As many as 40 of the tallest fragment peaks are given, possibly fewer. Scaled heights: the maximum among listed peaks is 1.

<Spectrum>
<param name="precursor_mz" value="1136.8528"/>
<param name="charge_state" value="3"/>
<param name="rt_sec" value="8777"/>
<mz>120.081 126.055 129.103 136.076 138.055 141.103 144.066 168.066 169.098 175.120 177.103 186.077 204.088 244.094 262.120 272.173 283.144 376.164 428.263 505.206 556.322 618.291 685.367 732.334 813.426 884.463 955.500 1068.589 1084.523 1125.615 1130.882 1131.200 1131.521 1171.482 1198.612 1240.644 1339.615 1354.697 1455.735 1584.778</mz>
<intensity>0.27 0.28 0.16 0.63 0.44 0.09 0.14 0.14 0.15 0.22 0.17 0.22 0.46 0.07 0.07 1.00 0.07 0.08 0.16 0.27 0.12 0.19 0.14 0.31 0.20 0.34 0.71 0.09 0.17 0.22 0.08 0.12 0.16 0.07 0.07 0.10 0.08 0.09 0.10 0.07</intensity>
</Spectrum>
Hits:
- (+57.02)-FGNEINPDGSYTYFYETNNGIAAQEQGVPR (0.70)
- none of these (0.30)
Observed mass: 3407.537 Da
Fragment matches:
120.081,imm(F)
136.076,imm(Y)
175.120,y1
177.103,a1
244.094,int NE
262.120,b2
272.173,y2
376.164,b3
428.263,y4
505.206,b4
556.322,y5
618.291,b5
685.367,y6
732.334,b6
813.426,y7
884.463,y8
955.500,y9
1068.589,y10
1125.615,y11

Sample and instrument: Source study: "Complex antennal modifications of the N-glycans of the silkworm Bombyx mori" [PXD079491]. The sample comes from Bombyx mori. The sample: extract: HILIC glycopeptide enrichment, trypsin in-solution digest. Cleavage enzyme: trypsin. Mass spectrometer Q Exactive HF, fragmentation HCD.